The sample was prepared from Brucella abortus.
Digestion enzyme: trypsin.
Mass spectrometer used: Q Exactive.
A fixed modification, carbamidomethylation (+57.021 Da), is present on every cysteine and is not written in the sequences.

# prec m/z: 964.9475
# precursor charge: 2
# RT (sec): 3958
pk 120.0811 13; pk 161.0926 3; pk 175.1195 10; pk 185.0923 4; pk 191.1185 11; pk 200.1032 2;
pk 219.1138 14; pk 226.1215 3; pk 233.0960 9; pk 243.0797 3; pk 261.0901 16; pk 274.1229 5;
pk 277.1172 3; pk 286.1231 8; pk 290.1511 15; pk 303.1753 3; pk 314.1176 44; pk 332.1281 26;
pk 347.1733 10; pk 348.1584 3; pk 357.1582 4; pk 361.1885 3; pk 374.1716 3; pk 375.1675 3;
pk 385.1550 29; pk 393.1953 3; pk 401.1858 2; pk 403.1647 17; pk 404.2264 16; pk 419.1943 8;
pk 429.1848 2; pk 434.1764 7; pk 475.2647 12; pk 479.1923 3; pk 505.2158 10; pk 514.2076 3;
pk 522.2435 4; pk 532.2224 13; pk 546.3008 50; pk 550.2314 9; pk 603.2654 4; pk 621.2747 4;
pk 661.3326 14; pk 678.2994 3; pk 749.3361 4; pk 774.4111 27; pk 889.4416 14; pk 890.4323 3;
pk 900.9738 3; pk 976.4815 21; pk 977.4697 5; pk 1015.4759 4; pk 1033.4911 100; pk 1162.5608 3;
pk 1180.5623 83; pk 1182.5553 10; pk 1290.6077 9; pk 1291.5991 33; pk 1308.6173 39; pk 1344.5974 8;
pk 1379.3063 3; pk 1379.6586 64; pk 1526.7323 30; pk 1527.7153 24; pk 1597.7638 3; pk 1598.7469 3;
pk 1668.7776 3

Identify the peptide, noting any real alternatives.
EMAAFAQFGSDLDAATQR
Match probability: 99%

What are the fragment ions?
1033.4911 (y10), 1180.5623 (y11), 1379.6586 (y13), 546.3008 (y5), 314.1176 (b3-H2O), 1308.6173 (y12), 1291.5991 (y12-NH3), 1526.7323 (y14), 385.1550 (b4-H2O), 774.4111 (y7), 332.1281 (b3), 976.4815 (y9), 403.1647 (b4), 404.2264 (y3), 261.0901 (b2), 290.1511 (AAF internal), 661.3326 (y6), 889.4416 (y8), 219.1138 (AF internal), 120.0811 (imm. F), 532.2224 (b5-H2O), 475.2647 (y4), 191.1185 (AF-CO internal), 347.1733 (FAQ internal), 175.1195 (y1), 550.2314 (b5), 233.0960 (a2), 1290.6077 (y12-H2O), 274.1229 (MAA internal), 621.2747 (b6), 1015.4759 (y10-H2O), 603.2654 (b6-H2O), 749.3361 (b7), 303.1753 (y2), 361.1885 (AAFA internal), 1597.7638 (y15), 1162.5608 (y11-H2O), 375.1675 (a4), 1668.7776 (y16), 243.0797 (b2-H2O), 200.1032 (AQ internal)

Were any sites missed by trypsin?
Missed cleavages: none.

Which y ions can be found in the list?
y1, y2, y3, y4, y5, y6, y7, y8, y9, y10, y11, y12, y13, y14, y15 and y16.

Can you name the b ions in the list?
b2, b3, b4, b5, b6 and b7.

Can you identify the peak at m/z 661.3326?
Identity of m/z 661.3326: y6 - the last 6 residues (DAATQR), charge 1+.